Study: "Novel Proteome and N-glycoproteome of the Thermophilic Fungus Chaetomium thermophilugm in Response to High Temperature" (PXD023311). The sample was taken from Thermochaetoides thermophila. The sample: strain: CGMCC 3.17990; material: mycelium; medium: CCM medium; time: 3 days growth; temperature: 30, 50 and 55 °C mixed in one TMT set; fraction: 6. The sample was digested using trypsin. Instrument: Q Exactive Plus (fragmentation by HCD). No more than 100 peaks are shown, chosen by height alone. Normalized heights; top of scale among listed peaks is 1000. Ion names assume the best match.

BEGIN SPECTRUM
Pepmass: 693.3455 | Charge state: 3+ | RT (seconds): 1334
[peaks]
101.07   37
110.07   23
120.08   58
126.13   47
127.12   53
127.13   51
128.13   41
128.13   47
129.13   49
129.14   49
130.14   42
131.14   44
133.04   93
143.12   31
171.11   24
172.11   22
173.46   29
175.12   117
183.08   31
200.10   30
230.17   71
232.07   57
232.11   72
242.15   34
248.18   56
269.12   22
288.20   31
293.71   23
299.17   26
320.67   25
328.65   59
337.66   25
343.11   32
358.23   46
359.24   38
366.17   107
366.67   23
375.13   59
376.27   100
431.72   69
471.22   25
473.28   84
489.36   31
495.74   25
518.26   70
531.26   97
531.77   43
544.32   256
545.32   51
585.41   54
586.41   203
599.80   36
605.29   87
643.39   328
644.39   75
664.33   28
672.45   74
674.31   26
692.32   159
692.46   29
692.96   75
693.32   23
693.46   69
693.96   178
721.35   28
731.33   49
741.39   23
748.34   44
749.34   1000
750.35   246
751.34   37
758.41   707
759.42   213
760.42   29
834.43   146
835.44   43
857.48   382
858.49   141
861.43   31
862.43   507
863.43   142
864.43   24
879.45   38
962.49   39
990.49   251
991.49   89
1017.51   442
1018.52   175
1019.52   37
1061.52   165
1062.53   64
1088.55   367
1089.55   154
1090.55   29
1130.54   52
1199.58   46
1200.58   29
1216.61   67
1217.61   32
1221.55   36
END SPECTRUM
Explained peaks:
175.12	y1
288.20	y2
359.24	y3
473.28	y4
544.32	y5
643.39	y6
758.41	y7
857.48	y8
1017.51	y9
1088.55	y10
1216.61	y11
358.23	b1
518.26	b2
605.29	b3
749.34	b5
862.43	b6
990.49	b7
1061.52	b8
1221.55	b9
741.39	y7-NH3
1199.58	y11-NH3
599.80	y11-H2O++
674.31	b4-H2O
731.33	b5-H2O
721.35	a5
834.43	a6
962.49	a7
143.12	internal GL-CO
171.11	internal GL
172.11	internal QA-CO
200.10	internal QA
232.07	internal AC[Carbamidomethyl]
242.15	internal LQ
299.17	internal GLQ
375.13	internal C[Carbamidomethyl]VD
101.07	imm. Q
133.04	imm. C(cam)
230.17	cleaved tag
126.13	reporter ion
127.12	reporter ion
127.13	reporter ion
128.13	reporter ion
128.13	reporter ion
129.13	reporter ion
129.14	reporter ion
130.14	reporter ion
131.14	reporter ion
545.32	y5 iso1
644.39	y6 iso1
750.35	b5 iso1
751.34	b5 iso2
759.42	y7 iso1
760.42	y7 iso2
835.44	a6 iso1
858.49	y8 iso1
863.43	b6 iso1
864.43	b6 iso2
991.49	b7 iso1
1018.52	y9 iso1
1019.52	y9 iso2
1062.53	b8 iso1
1089.55	y10 iso1
1090.55	y10 iso2
1200.58	y11-NH3 iso1
1217.61	y11 iso1
Assignment: [TMT6plex]-QC[Carbamidomethyl]SSGLQAC[Carbamidomethyl]VDVANAIR
How sure: 0.99
Alternative assignments: none found
Chemical formula: C81[13C]4H145N26[15N]O29S2; Theoretical neutral mass: 2077.0247 Da; Protein: acetyl-CoA C-acyltransferase (CTHT_0042470, G0SAJ1); Position in protein: 118-134